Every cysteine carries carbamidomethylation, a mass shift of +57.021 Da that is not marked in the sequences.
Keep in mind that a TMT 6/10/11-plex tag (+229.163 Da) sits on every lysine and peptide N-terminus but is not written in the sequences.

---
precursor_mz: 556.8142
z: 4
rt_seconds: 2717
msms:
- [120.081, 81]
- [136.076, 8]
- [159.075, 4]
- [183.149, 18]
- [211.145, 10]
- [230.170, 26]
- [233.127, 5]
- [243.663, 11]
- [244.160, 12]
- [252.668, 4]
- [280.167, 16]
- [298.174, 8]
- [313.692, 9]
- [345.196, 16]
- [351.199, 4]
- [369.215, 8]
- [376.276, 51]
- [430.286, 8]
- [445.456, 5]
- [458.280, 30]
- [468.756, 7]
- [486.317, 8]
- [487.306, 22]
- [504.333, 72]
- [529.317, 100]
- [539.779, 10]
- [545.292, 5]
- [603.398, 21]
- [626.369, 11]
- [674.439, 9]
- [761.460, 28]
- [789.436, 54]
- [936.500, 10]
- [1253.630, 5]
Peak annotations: y1 376.276, y2 504.333, y2++ 252.668, y3 603.398, y4 674.439, y5 761.460, b1 345.196, b2 458.280, b3 529.317, b4 626.369, b5 789.436, b6 936.500, b9 1253.630, y2-NH3 487.306, y2-NH3++ 244.160, a2 430.286, int. SA 159.075, int. PL-CO 183.149, int. PL 211.145, int. PLS-H2O 280.167, int. PLS 298.174, int. PLSA 369.215, immonium F 120.081, immonium Y 136.076, cleaved tag 230.170
Top candidate: DLAPYFTSEPLSAVQK, probability 99%
Modifications: only the fixed ones
Chemical formula: C97[13C]8H164N20[15N]2O30
Calculated monoisotopic mass: 2223.2193 Da
Precursor error: +3.8 ppm
Share of listed intensity explained: 91%
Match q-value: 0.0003
Protein match: Cell adhesion molecule-related/down-regulated by oncogenes (CDON, Q4KMG0)
Observed mass: 2223.228 Da
Specificity: one end was not made by the enzyme

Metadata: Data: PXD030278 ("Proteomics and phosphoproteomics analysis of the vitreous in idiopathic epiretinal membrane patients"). The biological material was derived from Homo sapiens. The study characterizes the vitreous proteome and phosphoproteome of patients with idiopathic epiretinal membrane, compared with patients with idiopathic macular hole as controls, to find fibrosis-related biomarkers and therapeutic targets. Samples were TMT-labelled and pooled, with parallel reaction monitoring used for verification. Experimental condition: material: vitreous humor. Digestion enzyme: trypsin. Mass spectrometer: Orbitrap Exploris 480. Fragmentation method: HCD.